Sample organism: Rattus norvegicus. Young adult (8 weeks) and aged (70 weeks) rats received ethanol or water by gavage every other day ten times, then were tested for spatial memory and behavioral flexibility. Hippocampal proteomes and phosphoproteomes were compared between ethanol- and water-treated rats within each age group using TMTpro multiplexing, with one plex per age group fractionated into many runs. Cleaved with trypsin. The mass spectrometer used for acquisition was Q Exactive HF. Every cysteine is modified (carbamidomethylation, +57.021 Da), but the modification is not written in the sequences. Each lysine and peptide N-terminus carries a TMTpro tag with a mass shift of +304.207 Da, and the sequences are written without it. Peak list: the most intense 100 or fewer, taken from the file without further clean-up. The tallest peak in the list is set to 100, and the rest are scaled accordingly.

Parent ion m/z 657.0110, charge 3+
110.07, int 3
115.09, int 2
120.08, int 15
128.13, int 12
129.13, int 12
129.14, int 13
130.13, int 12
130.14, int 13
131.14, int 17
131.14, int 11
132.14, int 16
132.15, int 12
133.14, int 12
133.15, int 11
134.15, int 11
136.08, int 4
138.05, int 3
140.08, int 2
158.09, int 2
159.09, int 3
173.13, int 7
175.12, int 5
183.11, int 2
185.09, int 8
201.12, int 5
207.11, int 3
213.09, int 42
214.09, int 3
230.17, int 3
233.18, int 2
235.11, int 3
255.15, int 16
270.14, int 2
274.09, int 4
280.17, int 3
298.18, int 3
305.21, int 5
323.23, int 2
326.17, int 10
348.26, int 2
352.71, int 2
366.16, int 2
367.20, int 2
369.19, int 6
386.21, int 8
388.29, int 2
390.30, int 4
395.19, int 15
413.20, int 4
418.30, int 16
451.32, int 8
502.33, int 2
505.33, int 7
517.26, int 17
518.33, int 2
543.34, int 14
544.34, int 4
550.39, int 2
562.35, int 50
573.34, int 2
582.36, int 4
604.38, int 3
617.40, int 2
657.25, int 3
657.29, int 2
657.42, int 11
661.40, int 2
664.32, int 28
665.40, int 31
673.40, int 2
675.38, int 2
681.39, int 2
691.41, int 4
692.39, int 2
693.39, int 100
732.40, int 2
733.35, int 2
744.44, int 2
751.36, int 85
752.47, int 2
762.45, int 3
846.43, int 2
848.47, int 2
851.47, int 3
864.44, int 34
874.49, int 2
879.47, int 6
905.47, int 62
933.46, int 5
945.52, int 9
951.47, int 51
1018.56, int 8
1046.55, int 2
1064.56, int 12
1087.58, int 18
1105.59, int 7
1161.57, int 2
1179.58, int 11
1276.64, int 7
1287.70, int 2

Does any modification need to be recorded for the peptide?
No, there is none to report.

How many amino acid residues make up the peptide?
Residues: 15.

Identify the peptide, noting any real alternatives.
LSGMPDLSLSFMNPR (prob. 0.99)

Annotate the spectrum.
b(4) (693.39) | y(6) (751.36) | b(6) (905.47) | y(8) (951.47) | b(3) (562.35) | int. PD (213.09) | y(7) (864.44) | a(4) (665.40) | y(5) (664.32) | b(8)-H2O (1087.58) | reporter ion (131.14) | y(4) (517.26) | y(2)-NH3 (255.15) | b(1) (418.30) | reporter ion (132.14) | Imm-F (120.08) | reporter ion (129.14) | reporter ion (130.14) | reporter ion (130.13) | reporter ion (129.13) | reporter ion (133.14) | reporter ion (128.13) | reporter ion (132.15) | y(9) (1064.56) | reporter ion (134.15) | y(10) (1179.58) | reporter ion (133.15) | reporter ion (131.14) | int. PD-CO (185.09) | y(3) (386.21) | b(7) (1018.56) | b(8) (1105.59) | y(11) (1276.64) | b(2) (505.33) | int. LS-CO (173.13) | y(3)-NH3 (369.19) | tag ion (305.21) | int. LS (201.12) | y(1) (175.12) | y(8)-H2O (933.46) | int. PDLS (413.20) | a(1) (390.30) | int. PD isotope (214.09) | int. SF-CO (207.11) | int. SF (235.11) | y(10)-H2O (1161.57) | int. LS-H2O (183.11) | y(9)-H2O (1046.55) | y(7)-H2O (846.43) | y(6)-H2O (733.35) | b(10)-H2O (1287.70) | b(4)-H2O (675.38) | y(1)-NH3 (158.09)

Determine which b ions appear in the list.
b1, b2, b3, b4, b6, b7 and b8.

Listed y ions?
y1, y3, y4, y5, y6, y7, y8, y9, y10 and y11.

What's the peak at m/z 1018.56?
m/z 1018.56 is identified as b(7), representing the first 7 residues (LSGMPDL), charge 1+.

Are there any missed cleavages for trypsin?
It has none.